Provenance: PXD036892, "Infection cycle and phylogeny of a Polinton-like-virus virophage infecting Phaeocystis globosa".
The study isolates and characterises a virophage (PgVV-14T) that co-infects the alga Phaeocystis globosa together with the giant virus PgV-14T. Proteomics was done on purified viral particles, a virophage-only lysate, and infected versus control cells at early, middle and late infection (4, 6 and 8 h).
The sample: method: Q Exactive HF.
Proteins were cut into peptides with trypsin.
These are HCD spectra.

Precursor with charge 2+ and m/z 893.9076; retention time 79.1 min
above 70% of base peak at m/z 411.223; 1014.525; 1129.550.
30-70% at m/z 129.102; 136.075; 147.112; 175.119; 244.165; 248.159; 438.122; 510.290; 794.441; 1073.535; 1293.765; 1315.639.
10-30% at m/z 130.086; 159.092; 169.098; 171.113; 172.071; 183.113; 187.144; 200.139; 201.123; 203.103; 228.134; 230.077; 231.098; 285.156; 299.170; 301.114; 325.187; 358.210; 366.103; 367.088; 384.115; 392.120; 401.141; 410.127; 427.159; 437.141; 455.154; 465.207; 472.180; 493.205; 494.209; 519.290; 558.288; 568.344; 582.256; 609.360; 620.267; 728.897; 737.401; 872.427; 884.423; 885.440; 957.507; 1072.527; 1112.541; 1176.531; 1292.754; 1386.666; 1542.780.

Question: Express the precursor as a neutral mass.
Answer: Neutral mass: 1785.801 Da; formula: (m/z − 1.00728) × 2.

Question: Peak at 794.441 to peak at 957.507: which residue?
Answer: A difference of 163.066 is observed; it matches tyrosine (Y), residue mass 163.063.

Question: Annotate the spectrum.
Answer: y1 = 147.112 | y2 = 248.159 | y3 = 411.223 | y4 = 510.290 | y5 = 609.360 | y8 = 794.441 | y9 = 957.507 | y10 = 1014.525 | y11 = 1129.550 | y12 = 1315.639 | y13 = 1386.666 | b2 = 172.071 | b4 = 401.141 | b5 = 472.180 | y1-H2O = 129.102 | y1-NH3 = 130.086 | b4-NH3 = 384.115 | b5-NH3 = 455.154 | internal-AV = 171.113 | internal-GAV = 228.134 | internal-ND = 230.077 | internal-GGAV = 285.156 | internal-NDA = 301.114 | immonium Y = 136.075 | immonium W = 159.092

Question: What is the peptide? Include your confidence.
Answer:
1. GNNDAWDGYGGAVVYTK - confident, 99%